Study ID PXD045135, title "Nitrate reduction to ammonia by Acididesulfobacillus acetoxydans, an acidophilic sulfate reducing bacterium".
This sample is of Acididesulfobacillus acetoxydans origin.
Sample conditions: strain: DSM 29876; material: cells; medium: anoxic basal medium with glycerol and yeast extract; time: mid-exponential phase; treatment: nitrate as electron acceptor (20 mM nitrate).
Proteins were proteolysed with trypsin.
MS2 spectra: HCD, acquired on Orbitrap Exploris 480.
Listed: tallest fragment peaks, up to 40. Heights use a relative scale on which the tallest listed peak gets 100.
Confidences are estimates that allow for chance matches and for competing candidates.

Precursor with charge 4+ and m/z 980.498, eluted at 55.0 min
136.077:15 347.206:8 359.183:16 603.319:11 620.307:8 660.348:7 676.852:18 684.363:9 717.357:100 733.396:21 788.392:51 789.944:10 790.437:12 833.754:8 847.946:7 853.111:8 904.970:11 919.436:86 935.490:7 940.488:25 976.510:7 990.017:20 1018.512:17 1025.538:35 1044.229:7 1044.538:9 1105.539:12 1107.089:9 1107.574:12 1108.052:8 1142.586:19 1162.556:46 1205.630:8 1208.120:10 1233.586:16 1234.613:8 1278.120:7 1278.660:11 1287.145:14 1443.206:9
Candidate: VAKEQGHEVNIFLLDDAVAYAMTGLAGSVMAPTGDTAR
Est. probability: 99%
Elemental formula: C170H272N46O56S2
Matched intensity: 85%
Cleavages seen: 21 of 37
Measured neutral mass: 3917.963 Da
Identified fragments: 347.206 is y3; 620.307 is y6; 717.357 is y7; 359.183 is y7(2+); 788.392 is y8; 919.436 is y9; 1018.512 is y10; 1105.539 is y11; 1162.556 is y12; 1233.586 is y13; 1205.630 is b11; 603.319 is b11(2+); 676.852 is b12(2+); 733.396 is b13(2+); 789.944 is b14(2+); 904.970 is b16(2+); 940.488 is b17(2+); 990.017 is b18(2+); 660.348 is b18(3+); 1025.538 is b19(2+); 1107.089 is b20(2+); 1142.586 is b21(2+); 1208.120 is b22(2+); 1287.145 is b24(2+); 1044.538 is b30(3+); 1278.120 is b24-H2O(2+); 136.077 is immonium Y